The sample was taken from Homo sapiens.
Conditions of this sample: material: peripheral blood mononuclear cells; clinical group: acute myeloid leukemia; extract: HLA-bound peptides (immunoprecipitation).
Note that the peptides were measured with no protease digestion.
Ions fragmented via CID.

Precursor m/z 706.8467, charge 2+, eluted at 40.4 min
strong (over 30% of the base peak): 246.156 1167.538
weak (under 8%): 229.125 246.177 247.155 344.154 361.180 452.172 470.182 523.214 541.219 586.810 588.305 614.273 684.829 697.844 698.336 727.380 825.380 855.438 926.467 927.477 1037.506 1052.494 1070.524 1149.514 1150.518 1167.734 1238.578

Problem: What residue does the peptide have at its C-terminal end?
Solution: Arginine (R).

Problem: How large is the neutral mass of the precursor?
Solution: 1411.679 Da, obtained as 2 × (m/z − 1.00728).

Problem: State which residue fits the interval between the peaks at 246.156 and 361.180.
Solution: The gap equals 115.024 and corresponds to aspartate (D), which has a residue mass of 115.027.

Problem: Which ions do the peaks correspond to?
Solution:
  246.156 y2
  361.180 y3
  588.305 y5
  586.810 y10++
  470.182 b4
  541.219 b5
  825.380 b7
  1052.494 b9
  1167.538 b10
  1238.578 b11
  229.125 y2-NH3
  344.154 y3-NH3
  727.380 y6-NH3
  855.438 y7-NH3
  926.467 y8-NH3
  452.172 b4-H2O
  523.214 b5-H2O
  1149.514 b10-H2O
  1150.518 b10-NH3
  697.844 p-H2O++
  698.336 p-NH3++

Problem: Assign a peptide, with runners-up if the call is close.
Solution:
1. (-17.03)-QETQAQRQVDAR - high, 99%

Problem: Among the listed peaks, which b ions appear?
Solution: b4, b5, b7, b9, b10 and b11.